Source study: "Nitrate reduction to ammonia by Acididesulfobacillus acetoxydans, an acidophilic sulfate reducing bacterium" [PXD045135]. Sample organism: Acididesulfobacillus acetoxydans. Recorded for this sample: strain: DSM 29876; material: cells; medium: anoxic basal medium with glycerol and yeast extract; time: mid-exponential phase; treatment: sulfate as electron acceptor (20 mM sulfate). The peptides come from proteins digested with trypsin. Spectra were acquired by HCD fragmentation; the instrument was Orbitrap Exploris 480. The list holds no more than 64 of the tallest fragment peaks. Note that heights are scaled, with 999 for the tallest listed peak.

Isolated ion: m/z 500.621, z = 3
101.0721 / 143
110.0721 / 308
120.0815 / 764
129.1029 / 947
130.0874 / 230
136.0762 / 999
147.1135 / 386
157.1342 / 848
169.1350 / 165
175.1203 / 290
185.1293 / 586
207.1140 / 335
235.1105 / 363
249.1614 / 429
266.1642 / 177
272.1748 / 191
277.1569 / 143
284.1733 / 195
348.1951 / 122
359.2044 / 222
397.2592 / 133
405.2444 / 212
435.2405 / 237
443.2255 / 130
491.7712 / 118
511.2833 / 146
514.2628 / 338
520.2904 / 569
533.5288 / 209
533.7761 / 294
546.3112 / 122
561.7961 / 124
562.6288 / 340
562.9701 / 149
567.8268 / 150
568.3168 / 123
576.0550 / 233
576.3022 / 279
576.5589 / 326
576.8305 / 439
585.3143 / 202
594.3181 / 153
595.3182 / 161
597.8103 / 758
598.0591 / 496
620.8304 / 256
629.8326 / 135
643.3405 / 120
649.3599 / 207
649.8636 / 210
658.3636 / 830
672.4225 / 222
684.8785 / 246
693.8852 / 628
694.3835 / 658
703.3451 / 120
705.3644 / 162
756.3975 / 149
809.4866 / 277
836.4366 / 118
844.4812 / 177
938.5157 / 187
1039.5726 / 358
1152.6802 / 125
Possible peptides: {"IAYLTEHFKLHK": 0.99}
PTMs: none | Share of listed intensity explained: 63% | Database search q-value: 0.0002 | Protein match: Small ribosomal subunit protein uS15 (rpsO, A0A8S0VY29) | Residues: 35-46 | Species: Acididesulfobacillus acetoxydans | Neutral mass: 1498.841 Da | Order taken from the database: T5-E6, F8-K9
Ion assignments:
147.1135 → y1
284.1733 → y2
397.2592 → y3
672.4225 → y5
809.4866 → y6
405.2444 → y6++
1039.5726 → y8
520.2904 → y8++
576.8305 → y9++
658.3636 → y10++
693.8852 → y11++
185.1293 → b2
348.1951 → b3
129.1029 → y1-H2O
130.0874 → y1-NH3
266.1642 → y2-H2O
511.2833 → y8-H2O++
567.8268 → y9-H2O++
568.3168 → y9-NH3++
649.3599 → y10-H2O++
684.8785 → y11-H2O++
157.1342 → a2
207.1140 → internal AY-CO
235.1105 → internal AY
249.1614 → internal YL-CO
277.1569 → internal YL
110.0721 → immonium H
120.0815 → immonium F
136.0762 → immonium Y
649.8636 → y10-H2O++ 13C
694.3835 → y11++ 13C